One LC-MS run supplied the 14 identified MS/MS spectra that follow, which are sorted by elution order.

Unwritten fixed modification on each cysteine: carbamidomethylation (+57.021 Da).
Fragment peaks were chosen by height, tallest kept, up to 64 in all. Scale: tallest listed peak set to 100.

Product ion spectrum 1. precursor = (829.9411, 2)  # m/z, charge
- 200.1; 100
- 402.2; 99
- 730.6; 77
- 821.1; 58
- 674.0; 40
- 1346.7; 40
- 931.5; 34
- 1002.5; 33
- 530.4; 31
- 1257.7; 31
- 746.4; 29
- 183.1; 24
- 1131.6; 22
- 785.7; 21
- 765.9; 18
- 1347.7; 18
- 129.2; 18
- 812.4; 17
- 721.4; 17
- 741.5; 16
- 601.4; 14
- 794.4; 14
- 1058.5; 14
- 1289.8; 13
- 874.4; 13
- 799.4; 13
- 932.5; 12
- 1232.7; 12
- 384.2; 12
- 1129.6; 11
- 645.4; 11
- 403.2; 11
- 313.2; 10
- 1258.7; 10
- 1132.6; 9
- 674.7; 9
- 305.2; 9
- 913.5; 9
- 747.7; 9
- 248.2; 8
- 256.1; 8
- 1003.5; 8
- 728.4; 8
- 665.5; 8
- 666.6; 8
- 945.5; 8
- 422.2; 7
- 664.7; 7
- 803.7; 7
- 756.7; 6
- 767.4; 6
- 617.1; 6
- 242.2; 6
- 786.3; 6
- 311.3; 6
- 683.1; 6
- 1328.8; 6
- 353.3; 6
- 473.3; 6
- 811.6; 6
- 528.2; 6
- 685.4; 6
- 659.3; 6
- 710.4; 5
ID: AQLGGTEAGKSEKPGTK
Assignment confidence: 0.99
Formula: C69H119N21O26
Matched peaks: y1-H2O (129.2) | b2-NH3 (183.1) | b2 (200.1) | y2 (248.2) | y3 (305.2) | b3 (313.2) | b4-NH3 (353.3) | y4-H2O (384.2) | y4 (402.2) | y4 iso1 (403.2) | b6 (528.2) | y5 (530.4) | y12^2 (617.1) | y13^2 (645.4) | y6 (659.3) | y14^2 (674.0) | b8-H2O (710.4) | y15-H2O^2 (721.4) | y15^2 (730.6) | y7 (746.4) | b9-H2O (767.4) | y16-H2O^2 (785.7) | y16^2 (794.4) | prec-H2O^2 (821.1) | y8 (874.4) | b10 (913.5) | y9 (931.5) | y9 iso1 (932.5) | y10 (1002.5) | y10 iso1 (1003.5) | b12 (1129.6) | y11 (1131.6) | y11 iso1 (1132.6) | y12 (1232.7) | b13 (1257.7) | b13 iso1 (1258.7) | y13 (1289.8) | y14-H2O (1328.8) | y14 (1346.7) | y14 iso1 (1347.7)

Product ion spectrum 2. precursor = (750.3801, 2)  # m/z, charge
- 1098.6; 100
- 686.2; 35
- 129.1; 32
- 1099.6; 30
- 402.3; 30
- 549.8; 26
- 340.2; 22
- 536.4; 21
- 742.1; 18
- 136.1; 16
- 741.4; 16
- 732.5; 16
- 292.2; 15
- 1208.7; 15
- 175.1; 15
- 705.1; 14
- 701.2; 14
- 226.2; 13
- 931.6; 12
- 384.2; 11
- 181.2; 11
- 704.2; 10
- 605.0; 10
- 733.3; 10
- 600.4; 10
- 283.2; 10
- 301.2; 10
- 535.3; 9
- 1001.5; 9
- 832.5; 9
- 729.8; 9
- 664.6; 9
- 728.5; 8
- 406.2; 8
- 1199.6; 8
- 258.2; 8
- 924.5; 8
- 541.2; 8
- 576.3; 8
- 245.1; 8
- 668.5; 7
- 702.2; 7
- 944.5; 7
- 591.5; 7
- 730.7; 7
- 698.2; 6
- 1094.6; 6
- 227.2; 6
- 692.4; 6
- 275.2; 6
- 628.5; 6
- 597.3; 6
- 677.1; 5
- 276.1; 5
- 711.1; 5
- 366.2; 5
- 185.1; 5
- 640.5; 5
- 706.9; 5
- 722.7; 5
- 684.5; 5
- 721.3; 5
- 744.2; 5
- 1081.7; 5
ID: GDKTPGGGGANLKGDR
Assignment confidence: 0.90
Formula: C60H102N22O23; From protein: C-type natriuretic peptide (NPPC, P18104); Position in protein: 53-68; Protein's organism: Sus scrofa
Matched peaks: y1 (175.1) | b3-H2O (283.2) | b3 (301.2) | b4-H2O (384.2) | b4 (402.3) | y12^2 (549.8) | y13^2 (600.4) | y14^2 (664.6) | y6-H2O (684.5) | prec-H2O^2 (741.4) | y10 (944.5) | y11 (1001.5) | y12-NH3 (1081.7) | y12 (1098.6) | y12 iso1 (1099.6) | y13 (1199.6)

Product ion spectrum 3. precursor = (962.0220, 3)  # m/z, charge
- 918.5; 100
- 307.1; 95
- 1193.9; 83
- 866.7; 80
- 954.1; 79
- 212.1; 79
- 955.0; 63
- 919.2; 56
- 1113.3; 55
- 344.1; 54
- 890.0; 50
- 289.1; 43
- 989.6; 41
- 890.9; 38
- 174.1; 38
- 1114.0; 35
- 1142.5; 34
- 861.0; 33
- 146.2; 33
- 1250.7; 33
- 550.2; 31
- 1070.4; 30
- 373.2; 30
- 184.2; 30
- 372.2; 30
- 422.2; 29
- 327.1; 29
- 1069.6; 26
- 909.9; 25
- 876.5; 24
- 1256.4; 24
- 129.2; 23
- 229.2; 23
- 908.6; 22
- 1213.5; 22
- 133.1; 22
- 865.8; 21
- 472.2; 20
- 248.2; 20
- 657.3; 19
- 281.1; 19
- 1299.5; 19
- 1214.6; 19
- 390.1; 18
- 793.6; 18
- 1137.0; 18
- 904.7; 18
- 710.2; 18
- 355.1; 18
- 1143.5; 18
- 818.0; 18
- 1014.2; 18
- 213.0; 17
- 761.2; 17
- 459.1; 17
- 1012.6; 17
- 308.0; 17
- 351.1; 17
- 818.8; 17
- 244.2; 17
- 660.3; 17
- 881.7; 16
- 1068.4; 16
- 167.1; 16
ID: (ac)-MDPNCSCAAGGSCTCAGSCKCKDCK
Assignment confidence: 0.99
Formula: C105H174N36O43S8; From protein: Metallothionein-2A (MT2A, P79379); Position in protein: 1-25; Protein's organism: Sus scrofa
Matched peaks: a1 (146.2) | b1 (174.1) | b2 (289.1) | y2 (307.1) | y3 (422.2) | a4 (472.2) | y4 (550.2) | b5 (660.3) | y5 (710.2) | y13^2 (818.0) | y15^2 (890.0) | y24^3 (904.7) | y16^2 (918.5) | y17^2 (954.1) | y18^2 (989.6) | y8-NH3 (1068.4) | y19^2 (1069.6) | y20^2 (1113.3) | y9 (1142.5) | y9 iso1 (1143.5) | y10 (1213.5) | y10 iso1 (1214.6)

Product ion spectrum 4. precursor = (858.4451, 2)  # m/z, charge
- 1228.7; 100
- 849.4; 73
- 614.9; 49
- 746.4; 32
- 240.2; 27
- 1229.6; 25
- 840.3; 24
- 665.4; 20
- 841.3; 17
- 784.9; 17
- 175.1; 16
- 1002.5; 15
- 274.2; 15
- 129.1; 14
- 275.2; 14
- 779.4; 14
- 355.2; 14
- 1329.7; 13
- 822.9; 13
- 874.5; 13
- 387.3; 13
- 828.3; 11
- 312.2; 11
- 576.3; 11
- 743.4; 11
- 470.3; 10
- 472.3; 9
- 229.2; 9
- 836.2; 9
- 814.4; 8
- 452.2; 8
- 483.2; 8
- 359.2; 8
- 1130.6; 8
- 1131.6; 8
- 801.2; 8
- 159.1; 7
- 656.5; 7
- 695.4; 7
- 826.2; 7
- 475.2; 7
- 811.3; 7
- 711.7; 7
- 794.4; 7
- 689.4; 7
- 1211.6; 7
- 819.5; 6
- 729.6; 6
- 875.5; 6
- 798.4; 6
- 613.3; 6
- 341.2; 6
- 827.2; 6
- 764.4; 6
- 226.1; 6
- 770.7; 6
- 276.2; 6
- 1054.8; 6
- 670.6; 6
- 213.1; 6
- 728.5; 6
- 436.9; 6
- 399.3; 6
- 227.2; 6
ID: ASVETPEQKGLTYHR
Assignment confidence: 0.99
Formula: C74H118N22O25
Matched peaks: b2 (159.1) | y1 (175.1) | b3-H2O (240.2) | y2 (312.2) | a4 (359.2) | b4 (387.3) | b5-H2O (470.3) | y3 (475.2) | y4 (576.3) | y10^2 (614.9) | y11-H2O^2 (656.5) | y11^2 (665.4) | y5 (689.4) | y6-H2O (728.5) | y6 (746.4) | y13^2 (779.4) | y14^2 (822.9) | prec-H2O^2 (849.4) | y7 (874.5) | y7 iso1 (875.5) | y8 (1002.5) | y10-NH3 (1211.6) | y10 (1228.7) | y10 iso1 (1229.6) | y11 (1329.7)

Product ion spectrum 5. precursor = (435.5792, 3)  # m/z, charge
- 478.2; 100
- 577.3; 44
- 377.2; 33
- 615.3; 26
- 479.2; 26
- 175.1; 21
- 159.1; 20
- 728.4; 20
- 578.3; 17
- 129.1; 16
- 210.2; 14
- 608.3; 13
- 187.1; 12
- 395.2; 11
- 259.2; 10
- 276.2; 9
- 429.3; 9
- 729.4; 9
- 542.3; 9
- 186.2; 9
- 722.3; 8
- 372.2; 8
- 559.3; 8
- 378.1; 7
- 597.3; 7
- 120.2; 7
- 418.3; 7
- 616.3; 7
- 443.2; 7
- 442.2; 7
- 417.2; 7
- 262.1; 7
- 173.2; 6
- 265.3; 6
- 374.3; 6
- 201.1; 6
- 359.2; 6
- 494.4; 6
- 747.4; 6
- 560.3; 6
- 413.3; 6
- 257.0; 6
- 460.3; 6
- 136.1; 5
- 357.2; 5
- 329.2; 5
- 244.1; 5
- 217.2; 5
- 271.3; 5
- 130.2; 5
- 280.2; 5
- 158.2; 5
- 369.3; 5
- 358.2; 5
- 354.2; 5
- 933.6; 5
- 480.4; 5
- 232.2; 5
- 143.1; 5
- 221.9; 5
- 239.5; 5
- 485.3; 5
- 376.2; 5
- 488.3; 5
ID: DAGKSVGIVTTTR
Assignment confidence: 0.99
Formula: C54H97N17O20
Matched peaks: a2 (159.1) | y1 (175.1) | b2 (187.1) | b3 (244.1) | y2-NH3 (259.2) | y2 (276.2) | b4-H2O (354.2) | y3-H2O (359.2) | b4 (372.2) | y7^2 (374.3) | y3 (377.2) | y3 iso1 (378.1) | b5-NH3 (442.2) | y4-H2O (460.3) | y4 (478.2) | y4 iso1 (479.2) | y5-H2O (559.3) | y5 (577.3) | y5 iso1 (578.3) | b7-H2O (597.3) | b7 (615.3) | b7 iso1 (616.3) | b8 (728.4) | b8 iso1 (729.4) | y7 (747.4) | y9 (933.6)

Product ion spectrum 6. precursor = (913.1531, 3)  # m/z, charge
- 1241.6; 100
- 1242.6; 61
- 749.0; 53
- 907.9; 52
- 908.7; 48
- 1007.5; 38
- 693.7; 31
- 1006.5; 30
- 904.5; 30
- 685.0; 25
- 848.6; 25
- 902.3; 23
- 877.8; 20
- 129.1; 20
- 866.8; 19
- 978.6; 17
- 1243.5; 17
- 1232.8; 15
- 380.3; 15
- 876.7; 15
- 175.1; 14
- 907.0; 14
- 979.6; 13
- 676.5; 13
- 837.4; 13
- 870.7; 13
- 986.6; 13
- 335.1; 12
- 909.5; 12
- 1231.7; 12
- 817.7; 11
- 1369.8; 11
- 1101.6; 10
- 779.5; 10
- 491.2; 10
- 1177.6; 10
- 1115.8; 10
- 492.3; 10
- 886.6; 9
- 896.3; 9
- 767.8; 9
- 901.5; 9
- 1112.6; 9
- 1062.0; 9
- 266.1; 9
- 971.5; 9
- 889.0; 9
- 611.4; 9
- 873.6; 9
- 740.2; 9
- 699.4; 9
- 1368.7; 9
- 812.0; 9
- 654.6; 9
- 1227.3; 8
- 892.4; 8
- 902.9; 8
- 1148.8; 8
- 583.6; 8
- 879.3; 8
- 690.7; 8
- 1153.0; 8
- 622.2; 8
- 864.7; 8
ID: AAAAGRLPAQVPGAHQPSASGGAAAASAAPR
Assignment confidence: 0.90
Formula: C115H189N41O37
Matched peaks: y1 (175.1) | b7 (611.4) | b15^2 (685.0) | b16^2 (749.0) | b9 (779.5) | b19^2 (876.7) | y12 (986.6) | b11 (1006.5) | y27^2 (1227.3) | b14 (1231.7) | y15 (1241.6) | y15 iso1 (1242.6) | b15 (1368.7) | y16 (1369.8)

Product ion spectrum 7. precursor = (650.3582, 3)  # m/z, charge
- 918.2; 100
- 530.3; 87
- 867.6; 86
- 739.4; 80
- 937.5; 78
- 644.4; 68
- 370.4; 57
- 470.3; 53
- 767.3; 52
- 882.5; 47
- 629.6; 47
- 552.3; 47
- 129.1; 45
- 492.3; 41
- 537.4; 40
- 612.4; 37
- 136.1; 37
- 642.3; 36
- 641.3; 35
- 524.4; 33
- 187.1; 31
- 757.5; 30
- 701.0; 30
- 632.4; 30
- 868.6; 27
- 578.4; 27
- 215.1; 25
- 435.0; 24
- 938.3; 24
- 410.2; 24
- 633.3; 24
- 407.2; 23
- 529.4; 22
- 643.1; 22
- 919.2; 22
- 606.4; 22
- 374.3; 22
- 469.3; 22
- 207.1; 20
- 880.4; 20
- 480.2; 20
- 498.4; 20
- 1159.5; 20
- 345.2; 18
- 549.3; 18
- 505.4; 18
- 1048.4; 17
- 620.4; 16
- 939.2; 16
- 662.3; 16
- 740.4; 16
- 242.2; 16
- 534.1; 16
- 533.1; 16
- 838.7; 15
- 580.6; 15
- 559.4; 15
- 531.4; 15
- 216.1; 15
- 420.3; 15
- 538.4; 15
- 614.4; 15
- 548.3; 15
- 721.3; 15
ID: RTGASRAPAAAASAPGAGRPR
Assignment confidence: 0.90
Formula: C79H137N33O25; From protein: Centromere protein V (CENPV, A0A8D1EV05); Position in protein: 17-37; Protein's organism: Sus scrofa
Matched peaks: a1 (129.1) | b9^2 or y9^2 (435.0) | y10^2 or b10^2 (470.3) | b14^2 (620.4) | b6 (629.6) | prec-H2O^3 (644.4) | y16^2 (739.4)

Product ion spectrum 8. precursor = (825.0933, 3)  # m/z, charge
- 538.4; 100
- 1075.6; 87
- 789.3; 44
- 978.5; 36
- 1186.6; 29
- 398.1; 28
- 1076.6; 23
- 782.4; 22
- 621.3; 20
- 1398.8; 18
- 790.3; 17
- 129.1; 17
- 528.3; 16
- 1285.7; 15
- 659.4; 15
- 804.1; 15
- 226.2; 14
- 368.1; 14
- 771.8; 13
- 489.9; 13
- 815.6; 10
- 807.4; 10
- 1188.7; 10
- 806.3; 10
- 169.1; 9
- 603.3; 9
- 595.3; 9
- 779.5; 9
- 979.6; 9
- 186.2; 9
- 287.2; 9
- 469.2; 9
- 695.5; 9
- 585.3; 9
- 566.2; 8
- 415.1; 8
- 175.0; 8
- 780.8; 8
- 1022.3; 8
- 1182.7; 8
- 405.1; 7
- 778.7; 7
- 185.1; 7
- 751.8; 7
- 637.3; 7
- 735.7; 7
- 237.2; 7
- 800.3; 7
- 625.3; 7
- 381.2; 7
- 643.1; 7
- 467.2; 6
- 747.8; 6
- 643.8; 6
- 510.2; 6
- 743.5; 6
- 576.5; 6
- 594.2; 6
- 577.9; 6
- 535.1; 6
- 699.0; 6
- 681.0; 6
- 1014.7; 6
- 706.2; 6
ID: HGPISEPAPQGDVLPPVSSPQAHR
Assignment confidence: 0.90
Formula: C108H169N33O34
Matched peaks: y1 (175.0) | b4 (405.1) | y9^2 (489.9) | y10^2 (538.4) | b12-NH3^2 or b12-H2O^2 (585.3) | b6-H2O (603.3) | b6 (621.3) | y6 (695.5) | y23^3 (779.5) | y7 (782.4) | b8 (789.3) | b8 iso1 (790.3) | y9 (978.5) | y9 iso1 (979.6) | y10 (1075.6) | y10 iso1 (1076.6) | b12 (1186.6) | y11 (1188.7) | b13 (1285.7) | b14 (1398.8)

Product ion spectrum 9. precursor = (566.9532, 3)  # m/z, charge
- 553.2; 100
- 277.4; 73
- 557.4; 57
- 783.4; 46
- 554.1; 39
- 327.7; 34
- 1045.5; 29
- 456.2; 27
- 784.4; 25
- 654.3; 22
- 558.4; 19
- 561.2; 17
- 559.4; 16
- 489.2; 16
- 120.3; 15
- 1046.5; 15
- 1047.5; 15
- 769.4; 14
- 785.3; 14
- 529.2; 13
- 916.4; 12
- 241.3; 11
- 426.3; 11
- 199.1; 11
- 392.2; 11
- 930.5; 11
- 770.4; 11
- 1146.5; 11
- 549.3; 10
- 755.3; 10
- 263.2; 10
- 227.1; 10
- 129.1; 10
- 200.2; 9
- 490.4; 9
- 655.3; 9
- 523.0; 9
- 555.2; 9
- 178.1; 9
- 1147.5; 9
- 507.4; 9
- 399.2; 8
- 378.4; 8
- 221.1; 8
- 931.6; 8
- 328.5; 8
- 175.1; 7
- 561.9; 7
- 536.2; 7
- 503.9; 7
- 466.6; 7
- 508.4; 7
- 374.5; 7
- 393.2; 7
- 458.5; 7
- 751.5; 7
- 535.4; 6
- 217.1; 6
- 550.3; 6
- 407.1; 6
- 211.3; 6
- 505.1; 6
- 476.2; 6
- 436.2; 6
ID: GIRVMPEFDTPGHSR
Assignment confidence: 0.99
Formula: C73H115N23O22S; From protein: Beta-hexosaminidase subunit beta (HEXB, Q29548); Position in protein: 256-270; Protein's organism: Sus scrofa
Matched peaks: y1 (175.1) | y5^2 (277.4) | b6^2 or y6^2 (327.7) | b7^2 (392.2) | y3 (399.2) | b4 (426.3) | y4 (456.2) | y5-H2O (535.4) | y5-NH3 (536.2) | y5 (553.2) | y5 iso1 (554.1) | b5 (557.4) | b5 iso1 (558.4) | prec-H2O^3 (561.2) | y6 or b6 (654.3) | y7 (769.4) | b7 (783.4) | b7 iso1 (784.4) | y8 (916.4) | b8 (930.5) | b8 iso1 (931.6) | y9 or b9 (1045.5) | b10 (1146.5) | b10 iso1 (1147.5)

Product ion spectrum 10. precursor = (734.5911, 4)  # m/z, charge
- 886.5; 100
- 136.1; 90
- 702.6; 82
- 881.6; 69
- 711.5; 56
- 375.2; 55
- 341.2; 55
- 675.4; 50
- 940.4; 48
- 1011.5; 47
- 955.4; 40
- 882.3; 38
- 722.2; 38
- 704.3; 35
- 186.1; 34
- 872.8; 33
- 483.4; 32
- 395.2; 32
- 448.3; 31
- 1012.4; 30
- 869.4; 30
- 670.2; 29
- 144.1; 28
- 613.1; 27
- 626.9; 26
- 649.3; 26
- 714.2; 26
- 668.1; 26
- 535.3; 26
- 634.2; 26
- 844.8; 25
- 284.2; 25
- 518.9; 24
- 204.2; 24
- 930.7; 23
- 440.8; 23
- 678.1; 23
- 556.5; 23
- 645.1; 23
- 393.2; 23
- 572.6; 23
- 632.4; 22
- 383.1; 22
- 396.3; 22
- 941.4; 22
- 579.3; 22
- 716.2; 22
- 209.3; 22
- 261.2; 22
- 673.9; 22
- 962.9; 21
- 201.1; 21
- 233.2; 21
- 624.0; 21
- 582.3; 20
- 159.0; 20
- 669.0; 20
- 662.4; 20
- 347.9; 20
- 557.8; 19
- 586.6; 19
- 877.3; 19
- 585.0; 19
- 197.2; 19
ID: RLSTEHSSGSEYSPADGYAAFNNVYGR
Assignment confidence: 0.99
Formula: C126H183N37O45
Matched peaks: Y immonium (136.1) | y3 (395.2) | y12^2 (673.9) | y6-H2O (704.3) | b13^2 (711.5) | y6 (722.2) | y7 (869.4) | b17^2 (881.6) | y8 (940.4) | y8 iso1 (941.4) | b9 (955.4) | b18^2 (962.9) | y9 (1011.5) | y9 iso1 (1012.4)

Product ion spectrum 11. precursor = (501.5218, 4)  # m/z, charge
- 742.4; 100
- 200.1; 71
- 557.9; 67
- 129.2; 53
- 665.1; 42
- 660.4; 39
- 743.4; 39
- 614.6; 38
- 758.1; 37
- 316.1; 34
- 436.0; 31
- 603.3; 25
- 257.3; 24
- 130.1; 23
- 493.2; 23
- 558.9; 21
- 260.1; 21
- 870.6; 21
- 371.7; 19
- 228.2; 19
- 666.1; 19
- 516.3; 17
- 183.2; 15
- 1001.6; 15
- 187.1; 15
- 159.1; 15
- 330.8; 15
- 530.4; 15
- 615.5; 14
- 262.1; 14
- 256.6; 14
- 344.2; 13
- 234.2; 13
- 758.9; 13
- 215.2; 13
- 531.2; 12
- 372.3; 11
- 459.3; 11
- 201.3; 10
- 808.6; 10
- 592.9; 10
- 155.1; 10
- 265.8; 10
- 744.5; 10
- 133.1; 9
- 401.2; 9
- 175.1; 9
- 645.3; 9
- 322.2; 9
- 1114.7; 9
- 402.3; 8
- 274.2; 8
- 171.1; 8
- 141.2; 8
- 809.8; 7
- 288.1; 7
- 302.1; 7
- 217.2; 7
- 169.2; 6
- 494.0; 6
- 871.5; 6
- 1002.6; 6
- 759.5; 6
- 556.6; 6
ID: NLCTWTILMKPDQKVR
Assignment confidence: 0.99
Formula: C88H147N25O24S2
Matched peaks: W immonium (159.1) | y1 (175.1) | a2 (200.1) | b2 (228.2) | y4^2 (265.8) | y2 (274.2) | y7^2 (436.0) | y4 (530.4) | y9^2 (557.9) | y14^3 (592.9) | y10^2 (614.6) | y5 (645.3) | y11^2 (665.1) | y6 (742.4) | y6 iso1 (743.4) | y12^2 (758.1) | b6-NH3 (759.5) | y13^2 (808.6) | y7 (870.6) | y8 (1001.6) | y9 (1114.7)

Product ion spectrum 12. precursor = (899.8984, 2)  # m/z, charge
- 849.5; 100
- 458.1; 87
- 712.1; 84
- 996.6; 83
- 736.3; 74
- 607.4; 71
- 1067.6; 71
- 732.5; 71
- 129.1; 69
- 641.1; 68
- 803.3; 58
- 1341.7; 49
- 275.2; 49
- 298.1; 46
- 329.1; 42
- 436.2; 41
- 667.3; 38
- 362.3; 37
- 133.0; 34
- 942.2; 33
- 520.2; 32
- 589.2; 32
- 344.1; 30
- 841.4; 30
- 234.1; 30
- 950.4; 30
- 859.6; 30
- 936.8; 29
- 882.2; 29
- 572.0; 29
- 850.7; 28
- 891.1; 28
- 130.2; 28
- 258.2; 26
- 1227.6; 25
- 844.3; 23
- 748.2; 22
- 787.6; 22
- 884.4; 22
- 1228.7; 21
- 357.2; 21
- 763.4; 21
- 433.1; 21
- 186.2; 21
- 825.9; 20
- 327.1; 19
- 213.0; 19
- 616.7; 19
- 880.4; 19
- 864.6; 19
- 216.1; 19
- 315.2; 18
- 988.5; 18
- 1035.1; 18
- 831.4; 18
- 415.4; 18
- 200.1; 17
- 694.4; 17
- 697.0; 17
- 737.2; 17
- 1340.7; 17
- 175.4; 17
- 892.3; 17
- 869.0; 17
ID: (pyro)-QWCNCAFLESSAKSK
Assignment confidence: 0.99
Formula: C77H115N21O25S2; From protein: small monomeric GTPase (RAP1A, A0A8D0JE49); Position in protein: 137-151; Protein's organism: Sus scrofa
Matched peaks: y1-H2O (129.1) | y2-H2O (216.1) | y2 (234.1) | b2 (298.1) | y3 (362.3) | b3 (458.1) | y5 (520.2) | y6 (607.4) | y7 (736.3) | y7 iso1 (737.2) | b6 (803.3) | y8-H2O (831.4) | y14^2 (844.3) | y8 (849.5) | y8 iso1 (850.7) | prec-H2O^2 (891.1) | b7 (950.4) | y9 (996.6) | y10 (1067.6) | y11 (1227.6) | y11 iso1 (1228.7) | y12 (1341.7)

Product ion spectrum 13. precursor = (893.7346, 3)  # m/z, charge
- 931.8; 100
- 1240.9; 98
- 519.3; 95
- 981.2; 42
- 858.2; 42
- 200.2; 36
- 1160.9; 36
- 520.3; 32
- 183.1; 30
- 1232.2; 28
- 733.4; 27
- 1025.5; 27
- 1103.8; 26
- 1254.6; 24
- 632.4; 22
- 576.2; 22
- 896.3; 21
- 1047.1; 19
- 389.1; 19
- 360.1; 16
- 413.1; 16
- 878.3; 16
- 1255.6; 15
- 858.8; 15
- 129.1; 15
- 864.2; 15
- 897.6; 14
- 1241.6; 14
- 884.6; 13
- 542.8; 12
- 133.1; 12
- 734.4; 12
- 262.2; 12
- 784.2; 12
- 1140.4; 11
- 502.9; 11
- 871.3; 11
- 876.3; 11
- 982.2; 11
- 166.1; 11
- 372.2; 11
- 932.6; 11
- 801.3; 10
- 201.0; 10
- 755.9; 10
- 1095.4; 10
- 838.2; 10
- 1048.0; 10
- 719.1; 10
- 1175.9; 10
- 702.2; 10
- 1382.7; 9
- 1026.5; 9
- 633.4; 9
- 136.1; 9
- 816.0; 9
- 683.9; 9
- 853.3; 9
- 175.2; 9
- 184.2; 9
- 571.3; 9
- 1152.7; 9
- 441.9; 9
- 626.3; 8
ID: AQCNNMVFGFGAKNDEYTLPCSR
Assignment confidence: 0.99
Formula: C113H171N33O37S3
Matched peaks: Y immonium (136.1) | y1 (175.2) | b2-NH3 (183.1) | b2 (200.2) | y2 (262.2) | b3 (360.1) | y4 (519.3) | y4 iso1 (520.3) | y5 (632.4) | y5 iso1 (633.4) | b6-NH3 (702.2) | y6 (733.4) | y6 iso1 (734.4) | y13^2 (755.9) | b7-NH3 (801.3) | y15^2 (858.2) | y7 (896.3) | y16^2 (931.8) | y17^2 (981.2) | y8 (1025.5) | y8 iso1 (1026.5) | y19^2 (1103.8) | y20^2 (1160.9) | y21^2 (1240.9) | y10 (1254.6) | y10 iso1 (1255.6) | y11 (1382.7)

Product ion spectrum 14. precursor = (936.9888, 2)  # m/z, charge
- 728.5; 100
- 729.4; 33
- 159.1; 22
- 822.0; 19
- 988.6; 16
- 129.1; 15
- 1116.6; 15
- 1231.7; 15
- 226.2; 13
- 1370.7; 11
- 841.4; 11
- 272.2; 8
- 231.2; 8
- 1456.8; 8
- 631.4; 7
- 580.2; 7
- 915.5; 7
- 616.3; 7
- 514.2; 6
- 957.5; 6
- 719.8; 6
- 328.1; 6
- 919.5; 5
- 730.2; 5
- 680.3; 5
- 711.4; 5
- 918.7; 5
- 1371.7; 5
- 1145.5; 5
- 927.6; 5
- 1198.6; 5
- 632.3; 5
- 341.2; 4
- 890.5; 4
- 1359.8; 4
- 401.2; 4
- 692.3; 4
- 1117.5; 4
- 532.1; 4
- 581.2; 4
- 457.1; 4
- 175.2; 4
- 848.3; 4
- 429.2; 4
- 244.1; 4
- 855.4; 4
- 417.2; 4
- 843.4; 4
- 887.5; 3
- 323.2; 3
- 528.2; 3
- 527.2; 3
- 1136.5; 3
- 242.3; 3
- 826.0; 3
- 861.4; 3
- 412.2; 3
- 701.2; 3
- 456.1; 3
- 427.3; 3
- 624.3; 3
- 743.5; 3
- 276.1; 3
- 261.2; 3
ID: TEWPKDQFIPPYVPR
Assignment confidence: 0.99
Formula: C90H129N21O23
Matched peaks: W immonium (159.1) | y1 (175.2) | b2 (231.2) | y2 (272.2) | b3 (417.2) | b4 (514.2) | b5-H2O (624.3) | y5 (631.4) | y6-NH3 (711.4) | y6 (728.5) | y6 iso1 (729.4) | y13^2 (822.0) | y7 (841.4) | y8 (988.6) | y9 (1116.6) | y9 iso1 (1117.5) | b9 (1145.5) | y10 (1231.7) | y11 (1359.8) | y12 (1456.8)

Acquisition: Biological source: Sus scrofa domesticus. Enzyme: trypsin. Fragmented using HCD. Expect fragment mass errors of up to 0.5 m/z.